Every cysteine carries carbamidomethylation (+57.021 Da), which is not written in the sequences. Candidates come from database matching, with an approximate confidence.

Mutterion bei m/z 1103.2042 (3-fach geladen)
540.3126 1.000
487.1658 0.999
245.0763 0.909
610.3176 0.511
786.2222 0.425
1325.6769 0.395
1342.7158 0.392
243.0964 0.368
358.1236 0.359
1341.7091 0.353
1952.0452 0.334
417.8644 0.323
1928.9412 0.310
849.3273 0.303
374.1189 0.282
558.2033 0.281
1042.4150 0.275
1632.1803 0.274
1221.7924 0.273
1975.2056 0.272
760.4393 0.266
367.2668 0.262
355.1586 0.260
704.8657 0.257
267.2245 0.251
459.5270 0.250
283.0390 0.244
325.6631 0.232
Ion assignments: [(243.0964, "b2"), (355.1586, "internal PEQ"), (358.1236, "b3"), (374.1189, "internal EDE"), (487.1658, "b4"), (540.3126, "y5"), (558.2033, "b5"), (610.3176, "internal PEQLAA"), (1341.7091, "y12"), (1342.7158, "y12 iso1")]
Interpretation: (+42.01)-AEDEATPEQLAAIAAENAEPEAVNYKPPAQK
Chance of being right: 0.60
Measured neutral mass: 3306.591 Da

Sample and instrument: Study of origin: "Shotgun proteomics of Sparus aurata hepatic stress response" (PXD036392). The sample was obtained from Sparus aurata. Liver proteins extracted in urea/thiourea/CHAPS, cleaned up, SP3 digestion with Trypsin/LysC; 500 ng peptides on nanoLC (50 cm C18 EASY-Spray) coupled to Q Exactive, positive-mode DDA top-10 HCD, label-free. The sample: material: liver; trial: net handling; time: 45 days. Protein cleavage by trypsin. Acquisition instrument: Q Exactive.